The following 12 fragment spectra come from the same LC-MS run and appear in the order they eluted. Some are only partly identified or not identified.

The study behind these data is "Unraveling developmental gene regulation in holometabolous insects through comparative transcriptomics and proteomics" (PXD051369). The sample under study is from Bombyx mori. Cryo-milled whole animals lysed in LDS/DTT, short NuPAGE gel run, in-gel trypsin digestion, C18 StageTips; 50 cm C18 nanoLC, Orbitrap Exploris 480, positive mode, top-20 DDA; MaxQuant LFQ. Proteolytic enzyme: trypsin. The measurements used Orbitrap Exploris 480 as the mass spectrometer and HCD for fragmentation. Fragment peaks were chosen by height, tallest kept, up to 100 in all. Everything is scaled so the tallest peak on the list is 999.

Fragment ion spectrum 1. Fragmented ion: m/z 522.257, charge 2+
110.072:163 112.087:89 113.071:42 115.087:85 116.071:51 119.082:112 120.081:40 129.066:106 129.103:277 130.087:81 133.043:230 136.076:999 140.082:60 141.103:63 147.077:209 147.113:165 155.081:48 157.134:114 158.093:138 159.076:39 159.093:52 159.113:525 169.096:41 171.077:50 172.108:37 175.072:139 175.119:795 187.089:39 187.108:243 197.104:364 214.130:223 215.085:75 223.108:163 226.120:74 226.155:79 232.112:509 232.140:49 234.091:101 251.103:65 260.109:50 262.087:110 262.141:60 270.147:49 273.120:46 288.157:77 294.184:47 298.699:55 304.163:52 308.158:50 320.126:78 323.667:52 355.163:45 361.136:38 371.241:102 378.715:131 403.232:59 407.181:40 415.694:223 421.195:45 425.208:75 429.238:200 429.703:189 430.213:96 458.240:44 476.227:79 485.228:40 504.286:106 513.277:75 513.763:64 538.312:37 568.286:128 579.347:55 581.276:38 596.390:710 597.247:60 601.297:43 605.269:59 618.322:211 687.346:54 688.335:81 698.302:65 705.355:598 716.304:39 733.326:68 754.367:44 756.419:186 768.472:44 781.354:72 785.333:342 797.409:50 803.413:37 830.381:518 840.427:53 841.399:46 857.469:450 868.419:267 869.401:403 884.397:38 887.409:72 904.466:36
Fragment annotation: 112.087: imm. R-NH3 | 158.093: y1-NH3 | 159.093: imm. W | 175.119: y1 | 197.104: b2-NH3 | 214.130: b2 | 273.120: y2-NH3 | 355.163: int PQE | 407.181: y6-NH3++ | 415.694: y6++ | 476.227: y3 | 485.228: y7-NH3++ | 568.286: b5 | 605.269: y4 | 716.304: y5-NH3 | 733.326: y5 | 754.367: b6 | 830.381: y6
Matches: {"GRPQEWDR": "near certain"}
Calculated monoisotopic mass: 1042.4944 Da
Matched intensity: 21%
Likely co-fragmented peptide: SSYSNTVER (2+), giving 175.072: b2 | 304.163: y2 | 403.232: y3 | 618.322: y5 | 705.355: y6 | 868.419: y7

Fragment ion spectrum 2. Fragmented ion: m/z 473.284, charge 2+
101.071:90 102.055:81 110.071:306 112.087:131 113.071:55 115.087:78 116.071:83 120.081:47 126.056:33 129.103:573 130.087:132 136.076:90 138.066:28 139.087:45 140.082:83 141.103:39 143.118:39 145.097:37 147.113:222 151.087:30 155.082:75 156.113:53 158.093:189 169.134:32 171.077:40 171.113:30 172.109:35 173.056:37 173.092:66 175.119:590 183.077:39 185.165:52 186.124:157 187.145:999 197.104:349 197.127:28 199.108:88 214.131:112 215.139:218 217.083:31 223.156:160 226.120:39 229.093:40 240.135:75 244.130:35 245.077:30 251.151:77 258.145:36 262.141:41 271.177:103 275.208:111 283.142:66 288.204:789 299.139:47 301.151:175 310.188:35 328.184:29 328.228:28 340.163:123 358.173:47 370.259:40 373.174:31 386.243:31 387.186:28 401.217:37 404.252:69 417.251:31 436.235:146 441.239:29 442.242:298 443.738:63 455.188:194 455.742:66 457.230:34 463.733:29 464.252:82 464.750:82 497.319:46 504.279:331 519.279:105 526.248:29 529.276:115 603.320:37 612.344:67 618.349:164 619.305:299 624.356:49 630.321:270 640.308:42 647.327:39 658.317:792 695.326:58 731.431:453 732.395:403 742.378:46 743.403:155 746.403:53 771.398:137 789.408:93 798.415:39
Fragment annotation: 102.055: imm. E | 129.103: y1-H2O | 130.087: y1-NH3 | 147.113: y1 | 187.145: a2 | 197.127: b2-H2O | 215.139: b2 | 275.208: y2 | 328.228: b3 | 373.174: int DEK | 386.243: y3-H2O | 404.252: y3 | 457.230: int LVDE | 519.279: y4 | 618.349: y5 | 731.431: y6
Matches: {"TILVDEKK": "near certain"}
Calculated monoisotopic mass: 944.5542 Da
Matched intensity: 26%

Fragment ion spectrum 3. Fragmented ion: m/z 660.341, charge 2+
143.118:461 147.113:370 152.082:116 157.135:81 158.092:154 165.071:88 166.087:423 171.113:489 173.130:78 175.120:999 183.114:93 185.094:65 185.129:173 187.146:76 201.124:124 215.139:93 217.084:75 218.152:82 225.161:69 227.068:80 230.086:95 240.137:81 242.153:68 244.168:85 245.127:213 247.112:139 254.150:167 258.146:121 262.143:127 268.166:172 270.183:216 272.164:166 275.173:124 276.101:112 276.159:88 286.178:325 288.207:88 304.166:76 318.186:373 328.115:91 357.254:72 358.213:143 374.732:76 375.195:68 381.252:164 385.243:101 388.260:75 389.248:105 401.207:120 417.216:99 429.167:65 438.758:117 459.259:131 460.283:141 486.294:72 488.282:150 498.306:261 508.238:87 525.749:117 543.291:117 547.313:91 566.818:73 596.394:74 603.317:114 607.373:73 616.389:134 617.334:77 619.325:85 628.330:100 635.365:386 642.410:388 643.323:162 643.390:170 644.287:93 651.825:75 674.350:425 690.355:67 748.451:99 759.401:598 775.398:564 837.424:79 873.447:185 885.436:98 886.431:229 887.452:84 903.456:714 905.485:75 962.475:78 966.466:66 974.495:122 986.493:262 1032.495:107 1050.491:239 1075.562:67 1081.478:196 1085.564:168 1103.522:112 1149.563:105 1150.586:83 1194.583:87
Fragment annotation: 143.118: a2 | 158.092: y1-NH3 | 171.113: b2 | 175.120: y1 | 270.183: b3 | 304.166: y2 | 375.195: y3 | 401.207: int TGEL | 417.216: b4 | 488.282: y4 | 525.749: y9++ | 617.334: y5 | 651.825: prec-NH3++ | 674.350: y6 | 775.398: y7 | 885.436: y8-H2O | 886.431: y8-NH3 | 903.456: y8 | 986.493: y9-CH4SO | 1050.491: y9 | 1085.564: y10-CH4SO | 1149.563: y10
Matches: {"AVVM(ox)QTGELAER": "very likely"}
Calculated monoisotopic mass: 1318.6551 Da
Matched intensity: 36%

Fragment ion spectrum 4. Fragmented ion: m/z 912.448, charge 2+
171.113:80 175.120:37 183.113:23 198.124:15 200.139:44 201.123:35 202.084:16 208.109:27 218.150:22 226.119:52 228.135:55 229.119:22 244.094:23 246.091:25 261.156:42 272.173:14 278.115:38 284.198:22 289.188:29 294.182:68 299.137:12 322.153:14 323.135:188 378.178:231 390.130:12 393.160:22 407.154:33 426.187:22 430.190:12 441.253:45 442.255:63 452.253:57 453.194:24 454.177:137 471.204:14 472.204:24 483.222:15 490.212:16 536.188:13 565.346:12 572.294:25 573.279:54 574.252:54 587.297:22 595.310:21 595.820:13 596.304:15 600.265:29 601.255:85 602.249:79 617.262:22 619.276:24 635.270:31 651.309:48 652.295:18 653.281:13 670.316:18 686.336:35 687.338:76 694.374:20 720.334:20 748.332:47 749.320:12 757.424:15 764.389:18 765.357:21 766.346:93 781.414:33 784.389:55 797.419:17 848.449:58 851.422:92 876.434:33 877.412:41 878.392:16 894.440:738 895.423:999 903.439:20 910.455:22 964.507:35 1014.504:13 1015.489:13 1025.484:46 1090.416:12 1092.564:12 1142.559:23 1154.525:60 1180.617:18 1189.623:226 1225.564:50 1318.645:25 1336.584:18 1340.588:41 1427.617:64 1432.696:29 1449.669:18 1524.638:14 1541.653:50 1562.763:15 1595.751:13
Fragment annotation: 175.120: y1 | 201.123: a2 | 229.119: b2 | 595.310: y11++ | 617.262: b5-H2O | 635.270: b5 | 651.309: y6 | 764.389: y7 | 851.422: y8 | 903.439: prec-H2O++ | 964.507: y9 | 1092.564: y10 | 1189.623: y11 | 1318.645: y12 | 1432.696: y13 | 1562.763: b14 | 1595.751: y14
Matches: {"EVYNEPQISISQSSSR": "very likely"}
Calculated monoisotopic mass: 1822.8697 Da
Matched intensity: 13%
Likely co-fragmented peptide: AVLNSDAEDESEIYAAK (2+), giving 171.113: b2 | 218.150: y2 | 284.198: b3 | 289.188: y3 | 452.253: y4 | 694.374: y6 | 781.414: y7 | 910.455: y8 | 1025.484: y9 | 1154.525: y10 | 1225.564: y11 | 1340.588: y12 | 1427.617: y13 | 1541.653: y14

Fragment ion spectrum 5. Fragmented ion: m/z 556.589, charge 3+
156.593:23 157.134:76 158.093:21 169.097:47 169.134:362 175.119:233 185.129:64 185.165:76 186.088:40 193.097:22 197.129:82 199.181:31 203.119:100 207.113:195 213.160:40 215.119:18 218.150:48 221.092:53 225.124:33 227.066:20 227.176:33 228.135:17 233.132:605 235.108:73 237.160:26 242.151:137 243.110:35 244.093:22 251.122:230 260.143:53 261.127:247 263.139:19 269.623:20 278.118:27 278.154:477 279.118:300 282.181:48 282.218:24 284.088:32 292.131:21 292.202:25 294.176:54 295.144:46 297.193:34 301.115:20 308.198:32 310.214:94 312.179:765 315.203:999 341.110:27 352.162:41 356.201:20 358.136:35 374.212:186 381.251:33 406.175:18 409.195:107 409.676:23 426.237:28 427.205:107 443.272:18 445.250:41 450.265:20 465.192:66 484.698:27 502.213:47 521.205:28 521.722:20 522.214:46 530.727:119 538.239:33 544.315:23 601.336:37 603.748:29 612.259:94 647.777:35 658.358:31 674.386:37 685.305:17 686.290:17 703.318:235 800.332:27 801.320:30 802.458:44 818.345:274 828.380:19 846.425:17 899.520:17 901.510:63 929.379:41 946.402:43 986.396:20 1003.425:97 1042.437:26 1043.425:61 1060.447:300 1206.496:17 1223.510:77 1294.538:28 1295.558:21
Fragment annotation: 156.593: y2++ | 157.134: int LA-CO | 158.093: y1-NH3 | 175.119: y1 | 185.129: int LA | 186.088: int GQ | 193.097: int YG-CO | 197.129: b2-CH4SO | 199.181: int LL-CO | 207.113: int AY-CO | 221.092: int YG | 227.176: int LL | 233.132: a2 | 235.108: int AY | 243.110: int GGQ | 244.093: int QD | 261.127: b2 | 269.623: y4-H2O++ | 292.131: int AYG | 301.115: int GQD | 310.214: b3-CH4SO | 312.179: y2 | 352.162: y5++ | 356.201: b3-H2O | 358.136: int GGQD | 374.212: b3 | 381.251: b4-CH4SO | 406.175: int YGGQ | 409.195: y3-H2O | 409.676: y6++ | 427.205: y3 | 445.250: b4 | 465.192: y7-NH3++ | 502.213: y8++ | 521.722: y9-H2O++ | 522.214: y9-NH3++ | 530.727: y9++ | 538.239: y4-H2O | 544.315: b5-CH4SO | 601.336: b6-CH4SO | 603.748: y10-NH3++ | 612.259: y10++ | 647.777: y11++ | 658.358: b7-CH4SO | 685.305: y5-H2O | 686.290: y5-NH3 | 703.318: y5 | 800.332: y6-H2O | 801.320: y6-NH3 | 818.345: y6 | 929.379: y7-NH3 | 946.402: y7 | 986.396: y8-NH3 | 1003.425: y8 | 1042.437: y9-H2O | 1043.425: y9-NH3 | 1060.447: y9 | 1223.510: y10 | 1294.538: y11
Matches: {"M(ox)LLAYGGQDFEDHR": "near certain"}
Calculated monoisotopic mass: 1666.7410 Da
Matched intensity: 59%

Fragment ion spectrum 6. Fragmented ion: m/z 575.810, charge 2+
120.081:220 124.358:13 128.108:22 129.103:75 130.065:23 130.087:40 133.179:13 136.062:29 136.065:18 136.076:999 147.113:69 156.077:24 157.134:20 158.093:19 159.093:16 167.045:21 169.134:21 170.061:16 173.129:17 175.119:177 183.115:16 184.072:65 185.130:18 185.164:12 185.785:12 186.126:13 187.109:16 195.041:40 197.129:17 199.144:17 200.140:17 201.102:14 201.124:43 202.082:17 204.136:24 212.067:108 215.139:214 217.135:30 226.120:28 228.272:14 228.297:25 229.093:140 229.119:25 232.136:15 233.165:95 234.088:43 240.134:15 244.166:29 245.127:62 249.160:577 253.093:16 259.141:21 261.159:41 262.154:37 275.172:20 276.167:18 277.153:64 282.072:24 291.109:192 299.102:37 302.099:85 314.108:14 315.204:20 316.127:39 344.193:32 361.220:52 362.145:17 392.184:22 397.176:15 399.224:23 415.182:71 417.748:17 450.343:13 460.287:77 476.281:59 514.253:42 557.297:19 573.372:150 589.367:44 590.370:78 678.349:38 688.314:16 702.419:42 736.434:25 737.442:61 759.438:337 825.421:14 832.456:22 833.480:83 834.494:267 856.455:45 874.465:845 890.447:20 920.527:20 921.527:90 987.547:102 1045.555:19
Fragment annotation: 136.076: imm. Y | 158.093: y1-NH3 | 175.119: y1 | 187.109: int VS | 199.144: int VV | 201.124: int ID-CO | 229.119: int ID | 245.127: y2-NH3 | 249.160: a2 | 259.141: b2-H2O | 262.154: y2 | 277.153: b2 | 302.099: int DGE | 344.193: y3-NH3 | 361.220: y3 | 392.184: b3 | 399.224: int GELV | 415.182: int IDGE | 460.287: y4 | 573.372: y5 | 702.419: y6 | 759.438: y7 | 856.455: y8-H2O | 874.465: y8 | 987.547: y9
Matches: {"YIDGELVVSR": "near certain"}
Calculated monoisotopic mass: 1149.6030 Da
Matched intensity: 56%
Likely co-fragmented peptide: NNSPFLTVTR (2+), giving 229.093: b2 | 276.167: y2 | 316.127: b3 | 476.281: y4 | 589.367: y5 | 736.434: y6 | 920.527: y8

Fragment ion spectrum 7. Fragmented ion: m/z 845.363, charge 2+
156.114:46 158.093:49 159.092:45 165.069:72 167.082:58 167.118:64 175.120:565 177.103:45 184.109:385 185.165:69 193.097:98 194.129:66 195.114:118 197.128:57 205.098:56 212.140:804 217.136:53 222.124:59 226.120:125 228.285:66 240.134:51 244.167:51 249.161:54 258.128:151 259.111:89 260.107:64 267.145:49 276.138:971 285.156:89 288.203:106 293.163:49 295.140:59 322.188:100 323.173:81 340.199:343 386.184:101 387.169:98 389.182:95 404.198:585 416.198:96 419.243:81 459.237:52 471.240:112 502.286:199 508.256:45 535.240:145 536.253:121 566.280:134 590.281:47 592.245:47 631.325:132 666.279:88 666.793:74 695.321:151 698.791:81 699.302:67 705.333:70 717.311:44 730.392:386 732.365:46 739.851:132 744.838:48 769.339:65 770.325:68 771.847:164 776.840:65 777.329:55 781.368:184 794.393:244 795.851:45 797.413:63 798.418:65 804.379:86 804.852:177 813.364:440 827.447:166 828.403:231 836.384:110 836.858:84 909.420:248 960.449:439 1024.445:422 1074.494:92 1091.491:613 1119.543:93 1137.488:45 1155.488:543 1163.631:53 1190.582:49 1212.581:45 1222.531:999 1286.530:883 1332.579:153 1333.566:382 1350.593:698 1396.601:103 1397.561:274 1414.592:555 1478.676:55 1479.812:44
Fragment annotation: 158.093: y1-NH3 | 175.120: y1 | 212.140: b2-CH4SO | 258.128: b2-H2O | 259.111: b2-NH3 | 276.138: b2 | 288.203: y2 | 340.199: b3-CH4SO | 386.184: b3-H2O | 387.169: b3-NH3 | 404.198: b3 | 419.243: y3 | 471.240: b4-CH4SO | 502.286: y4-CH4SO | 535.240: b4 | 566.280: y4 | 631.325: y5-CH4SO | 666.279: b5 | 695.321: y5 | 698.791: y11-H2O++ | 717.311: b6-CH4SO | 730.392: y6-CH4SO | 739.851: y12-CH4SO++ | 771.847: y12++ | 794.393: y6 | 813.364: prec-CH4SO++ | 836.858: prec-NH3++ | 909.420: y7 | 960.449: y8-CH4SO | 1024.445: y8 | 1091.491: y9-CH4SO | 1137.488: y9-H2O | 1155.488: y9 | 1222.531: y10-CH4SO | 1286.530: y10 | 1350.593: y11-CH4SO | 1397.561: y11-NH3 | 1414.592: y11 | 1478.676: y12-CH4SO
Matches: {"M(ox)KQMMDDVEM(ox)MIR": "likely", "M(ox)KQMMDDVEMM(ox)IR": "long shot"}
Positional isomers that this scan does not fully resolve.

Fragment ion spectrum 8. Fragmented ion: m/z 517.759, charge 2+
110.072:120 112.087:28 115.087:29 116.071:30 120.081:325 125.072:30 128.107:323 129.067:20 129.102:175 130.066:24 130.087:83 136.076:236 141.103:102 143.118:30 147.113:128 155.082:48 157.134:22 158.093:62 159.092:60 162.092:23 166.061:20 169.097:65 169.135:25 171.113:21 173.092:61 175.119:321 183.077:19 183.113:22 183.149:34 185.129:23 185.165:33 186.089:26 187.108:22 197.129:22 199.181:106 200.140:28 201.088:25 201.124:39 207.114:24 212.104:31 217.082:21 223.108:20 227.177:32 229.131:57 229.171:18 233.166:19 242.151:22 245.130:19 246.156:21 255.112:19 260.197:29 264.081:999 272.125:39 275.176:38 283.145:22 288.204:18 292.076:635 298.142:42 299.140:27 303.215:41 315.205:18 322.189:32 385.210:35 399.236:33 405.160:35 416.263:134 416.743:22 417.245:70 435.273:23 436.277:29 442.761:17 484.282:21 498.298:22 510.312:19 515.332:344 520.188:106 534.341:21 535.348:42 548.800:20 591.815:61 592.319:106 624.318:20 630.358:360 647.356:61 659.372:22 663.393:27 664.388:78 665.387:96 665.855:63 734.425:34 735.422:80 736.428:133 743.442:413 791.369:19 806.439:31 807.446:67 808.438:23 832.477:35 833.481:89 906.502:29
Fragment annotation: 112.087: imm. R-NH3 | 158.093: y1-NH3 | 175.119: y1 | 229.131: y2-NH3 | 246.156: y2 | 264.081: a2 | 272.125: int GDV | 292.076: b2 | 385.210: int LGDV | 405.160: b3 | 630.358: y6 | 743.442: y7
Matches: {"MC(cam)LGDVLAR": "likely", "MC(cam)LDGVLAR": "long shot"}
Two adjacent residues could be the other way round.
Likely co-fragmented peptide: EAPAEVLFR (2+), giving 201.088: b2 | 298.142: b3 | 322.189: y2 | 435.273: y3 | 534.341: y4 | 734.425: y6

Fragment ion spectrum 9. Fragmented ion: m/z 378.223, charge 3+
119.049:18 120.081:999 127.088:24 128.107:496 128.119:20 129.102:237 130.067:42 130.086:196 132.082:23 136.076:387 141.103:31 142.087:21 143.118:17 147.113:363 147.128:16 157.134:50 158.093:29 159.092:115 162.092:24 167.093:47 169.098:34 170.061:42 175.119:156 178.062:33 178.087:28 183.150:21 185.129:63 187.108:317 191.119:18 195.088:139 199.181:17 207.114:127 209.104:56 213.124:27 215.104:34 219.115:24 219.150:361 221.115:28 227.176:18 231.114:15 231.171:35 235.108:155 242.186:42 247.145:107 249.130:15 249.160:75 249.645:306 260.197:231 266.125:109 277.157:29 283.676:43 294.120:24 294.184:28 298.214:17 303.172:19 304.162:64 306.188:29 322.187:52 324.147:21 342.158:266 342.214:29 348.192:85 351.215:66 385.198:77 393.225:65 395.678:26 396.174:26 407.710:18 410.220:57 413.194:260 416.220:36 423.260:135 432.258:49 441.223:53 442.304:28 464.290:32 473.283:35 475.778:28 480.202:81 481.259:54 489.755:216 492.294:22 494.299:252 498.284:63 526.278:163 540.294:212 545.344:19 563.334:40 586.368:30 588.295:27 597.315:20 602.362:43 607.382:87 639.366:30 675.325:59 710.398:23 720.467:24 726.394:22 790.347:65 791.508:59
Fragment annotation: 120.081: imm. F | 129.102: y1-H2O | 130.086: y1-NH3 | 136.076: imm. Y | 147.113: y1 | 242.186: y2-H2O | 260.197: y2 | 266.125: int GHA | 298.214: int AIL | 322.187: int HAI | 324.147: b3-H2O | 342.158: b3 | 348.192: int LAY | 385.198: a4 | 413.194: b4 | 423.260: y3 | 494.299: y4 | 498.284: a5 | 526.278: b5 | 607.382: y5 | 639.366: b6 | 710.398: b7 | 720.467: y6 | 791.508: y7
Matches: {"FGHAILAYLK": "near certain"}
Calculated monoisotopic mass: 1131.6441 Da
Matched intensity: 46%

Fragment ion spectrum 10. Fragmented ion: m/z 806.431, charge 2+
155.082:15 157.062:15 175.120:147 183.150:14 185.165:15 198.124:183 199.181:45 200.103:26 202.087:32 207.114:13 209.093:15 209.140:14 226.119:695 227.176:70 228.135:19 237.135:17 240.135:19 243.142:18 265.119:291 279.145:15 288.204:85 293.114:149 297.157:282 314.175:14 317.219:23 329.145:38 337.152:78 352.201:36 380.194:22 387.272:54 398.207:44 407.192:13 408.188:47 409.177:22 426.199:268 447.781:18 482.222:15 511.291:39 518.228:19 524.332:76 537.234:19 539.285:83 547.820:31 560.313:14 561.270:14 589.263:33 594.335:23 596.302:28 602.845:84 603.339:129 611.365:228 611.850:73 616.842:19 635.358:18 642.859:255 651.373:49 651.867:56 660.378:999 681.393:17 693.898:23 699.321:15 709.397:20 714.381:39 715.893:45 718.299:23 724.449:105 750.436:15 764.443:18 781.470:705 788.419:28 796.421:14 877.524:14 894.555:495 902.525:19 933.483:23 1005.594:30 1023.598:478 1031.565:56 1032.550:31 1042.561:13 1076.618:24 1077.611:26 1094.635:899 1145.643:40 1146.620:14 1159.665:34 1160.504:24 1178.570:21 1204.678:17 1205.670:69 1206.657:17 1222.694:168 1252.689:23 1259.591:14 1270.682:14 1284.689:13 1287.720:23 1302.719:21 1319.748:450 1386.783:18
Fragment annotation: 175.120: y1 | 198.124: int PQ-CO | 200.103: int QA | 209.140: int HV-CO | 226.119: int PQ | 237.135: int HV | 265.119: a2 | 288.204: y2 | 293.114: b2 | 297.157: int PQA | 329.145: int QAE | 387.272: y3 | 426.199: int EPQA | 447.781: y8++ | 518.228: b4 | 524.332: y4 | 539.285: int PQAEL | 547.820: y10++ | 561.270: a5 | 589.263: b5 | 594.335: y5-NH3 | 596.302: int PQAELG | 602.845: y11-H2O++ | 603.339: y11-NH3++ | 611.365: y5 | 611.850: y11++ | 651.373: y12-H2O++ | 651.867: y12-NH3++ | 660.378: y12++ | 715.893: y13-H2O++ | 724.449: y6 | 764.443: y7-NH3 | 781.470: y7 | 877.524: y8-NH3 | 894.555: y8 | 1005.594: y9-H2O | 1023.598: y9 | 1076.618: y10-H2O | 1077.611: y10-NH3 | 1094.635: y10 | 1204.678: y11-H2O | 1205.670: y11-NH3 | 1222.694: y11 | 1302.719: y12-NH3 | 1319.748: y12
Matches: {"YEPQAELGLSHVLR": "near certain"}
Calculated monoisotopic mass: 1610.8417 Da
Matched intensity: 83%

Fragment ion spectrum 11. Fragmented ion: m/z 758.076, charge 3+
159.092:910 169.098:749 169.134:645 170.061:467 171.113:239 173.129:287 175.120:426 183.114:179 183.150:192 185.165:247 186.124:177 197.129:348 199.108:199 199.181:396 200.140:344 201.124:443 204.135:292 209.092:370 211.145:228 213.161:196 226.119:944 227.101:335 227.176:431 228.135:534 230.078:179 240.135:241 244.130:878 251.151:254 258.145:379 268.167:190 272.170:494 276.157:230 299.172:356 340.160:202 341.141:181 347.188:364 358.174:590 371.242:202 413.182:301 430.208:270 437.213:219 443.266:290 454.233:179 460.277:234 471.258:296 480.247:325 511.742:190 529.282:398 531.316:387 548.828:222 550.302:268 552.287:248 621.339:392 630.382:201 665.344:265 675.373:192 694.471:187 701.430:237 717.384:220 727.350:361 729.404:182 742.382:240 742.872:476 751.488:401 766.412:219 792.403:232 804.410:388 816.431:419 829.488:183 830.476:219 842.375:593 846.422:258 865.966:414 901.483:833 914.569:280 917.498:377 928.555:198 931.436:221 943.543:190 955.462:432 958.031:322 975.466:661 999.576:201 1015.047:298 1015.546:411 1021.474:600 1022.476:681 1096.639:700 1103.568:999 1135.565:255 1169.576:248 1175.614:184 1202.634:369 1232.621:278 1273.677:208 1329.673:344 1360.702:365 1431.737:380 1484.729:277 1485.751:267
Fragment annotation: 226.119: b2-H2O | 227.101: b2-NH3 | 244.130: b2 | 258.145: y2-H2O | 276.157: y2 | 299.172: int NIA | 340.160: b3-H2O | 347.188: y3 | 358.174: b3 | 443.266: a4 | 454.233: b4-NH3 | 460.277: y4 | 471.258: b4 | 531.316: y5 | 552.287: y10++ | 717.384: y7 | 816.431: y16++ | 846.422: y8 | 865.966: y17++ | 901.483: y18++ | 958.031: y19++ | 975.466: y9 | 1015.047: y20++ | 1015.546: y20++ M+1 | 1103.568: y10 | 1202.634: y11 | 1273.677: y12 | 1360.702: y13 | 1431.737: y14
Matches: {"DKNIAVTVASAVKEEADALAEK": "near certain"}
Calculated monoisotopic mass: 2271.1958 Da
Matched intensity: 34%
Likely co-fragmented peptide: WPEWLENVDSIK (2+), giving 413.182: b3 | 675.373: y6 | 804.410: y7 | 917.498: y8 | 1232.621: y10 | 1329.673: y11

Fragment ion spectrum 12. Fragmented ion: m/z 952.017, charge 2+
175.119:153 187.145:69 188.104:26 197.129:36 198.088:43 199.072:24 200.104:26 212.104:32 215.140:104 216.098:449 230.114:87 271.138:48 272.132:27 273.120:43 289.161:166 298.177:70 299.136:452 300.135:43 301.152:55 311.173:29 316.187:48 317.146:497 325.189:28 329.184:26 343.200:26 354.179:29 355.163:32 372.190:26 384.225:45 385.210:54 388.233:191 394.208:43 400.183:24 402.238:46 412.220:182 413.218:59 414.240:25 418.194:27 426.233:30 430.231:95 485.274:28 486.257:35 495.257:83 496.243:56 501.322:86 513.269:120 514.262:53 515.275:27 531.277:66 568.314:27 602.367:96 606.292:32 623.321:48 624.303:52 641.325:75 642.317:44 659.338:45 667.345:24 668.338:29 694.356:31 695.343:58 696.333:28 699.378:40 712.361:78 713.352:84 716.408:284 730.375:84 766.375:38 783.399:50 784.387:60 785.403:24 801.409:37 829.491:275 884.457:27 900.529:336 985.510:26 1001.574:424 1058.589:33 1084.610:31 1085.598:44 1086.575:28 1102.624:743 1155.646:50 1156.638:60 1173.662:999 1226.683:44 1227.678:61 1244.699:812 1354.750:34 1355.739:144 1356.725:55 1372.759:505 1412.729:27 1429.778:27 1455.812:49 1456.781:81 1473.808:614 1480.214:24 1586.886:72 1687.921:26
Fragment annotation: 175.119: y1 | 187.145: int TL-CO | 188.104: a2 | 197.129: int TL-H2O | 198.088: b2-H2O | 199.072: b2-NH3 | 200.104: int QA | 212.104: int TQ-H2O | 215.140: int TL | 216.098: b2 | 230.114: int TQ | 271.138: int QAA | 289.161: y2 | 298.177: int TLT-H2O | 299.136: b3-H2O | 301.152: int TQA | 311.173: int NTL-H2O | 316.187: int TLT | 317.146: b3 | 325.189: int LTQ-H2O | 329.184: int NTL | 343.200: int LTQ | 372.190: int TQAA | 388.233: y3 | 402.238: a4 | 412.220: b4-H2O | 430.231: b4 | 513.269: b5-H2O | 531.277: b5 | 602.367: y5 | 641.325: b6-H2O | 642.317: b6-NH3 | 659.338: b6 | 699.378: y6-NH3 | 712.361: b7-H2O | 713.352: b7-NH3 | 716.408: y6 | 730.375: b7 | 783.399: b8-H2O | 784.387: b8-NH3 | 801.409: b8 | 829.491: y7 | 884.457: b9-H2O | 900.529: y8 | 1001.574: y9 | 1084.610: y10-H2O | 1085.598: y10-NH3 | 1102.624: y10 | 1155.646: y11-H2O | 1156.638: y11-NH3 | 1173.662: y11 | 1226.683: y12-H2O | 1227.678: y12-NH3 | 1244.699: y12 | 1354.750: y13-H2O | 1355.739: y13-NH3 | 1372.759: y13 | 1456.781: y14-NH3 | 1473.808: y14 | 1586.886: y15
Matches: {"TNTLTQAATTAINTIVNR": "near certain"}
Calculated monoisotopic mass: 1902.0171 Da
Matched intensity: 86%